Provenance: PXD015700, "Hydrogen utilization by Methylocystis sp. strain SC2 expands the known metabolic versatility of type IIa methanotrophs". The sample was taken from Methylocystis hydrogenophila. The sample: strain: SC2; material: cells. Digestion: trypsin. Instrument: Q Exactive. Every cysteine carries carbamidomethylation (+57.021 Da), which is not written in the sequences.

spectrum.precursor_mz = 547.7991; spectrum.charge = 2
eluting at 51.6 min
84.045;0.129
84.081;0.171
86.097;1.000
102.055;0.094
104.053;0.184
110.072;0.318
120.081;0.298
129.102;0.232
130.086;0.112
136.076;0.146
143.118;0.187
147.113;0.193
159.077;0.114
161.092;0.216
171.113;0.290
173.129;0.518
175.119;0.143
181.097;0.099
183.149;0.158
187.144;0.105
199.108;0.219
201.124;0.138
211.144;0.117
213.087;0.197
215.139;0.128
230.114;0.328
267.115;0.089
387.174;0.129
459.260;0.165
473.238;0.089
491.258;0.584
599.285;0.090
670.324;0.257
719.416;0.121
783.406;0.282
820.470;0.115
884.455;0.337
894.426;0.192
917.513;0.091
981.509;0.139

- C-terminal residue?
  The residue is lysine (K).

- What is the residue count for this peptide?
  It contains 10 residues.

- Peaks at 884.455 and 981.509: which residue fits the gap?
  The gap amounts to 97.054; the matching residue is proline (P) at residue mass 97.053.

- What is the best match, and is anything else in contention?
  IPTLAAM[+15.9949]AYK (prob. 99%)

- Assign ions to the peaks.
  147.11 (y1) | 599.29 (y5) | 670.32 (y6) | 783.41 (y7) | 884.46 (y8) | 981.51 (y9) | 491.26 (y9++) | 211.14 (b2) | 129.10 (y1-H2O) | 130.09 (y1-NH3) | 917.51 (y9-CH4SO) | 459.26 (y9-CH4SO++) | 183.15 (a2) | 171.11 (internal PT-CO) | 181.10 (internal PT-H2O) | 187.14 (internal TL-CO) | 199.11 (internal PT) | 215.14 (internal TL) | 84.08 (imm(K-NH3)) | 86.10 (imm(L/I)) | 104.05 (imm(M)) | 136.08 (imm(Y))

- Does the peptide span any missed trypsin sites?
  There are none.

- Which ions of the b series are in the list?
  b2.

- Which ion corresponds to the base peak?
  The peak at m/z 86.097 comes from imm(L/I), that is, the immonium ion of leucine or isoleucine.

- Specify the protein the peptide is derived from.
  Citrate synthase (gltA, A0A9W6GSQ0, Methylocystis echinoides), residues 169 to 178; the same sequence is also encoded elsewhere (other genes: 2).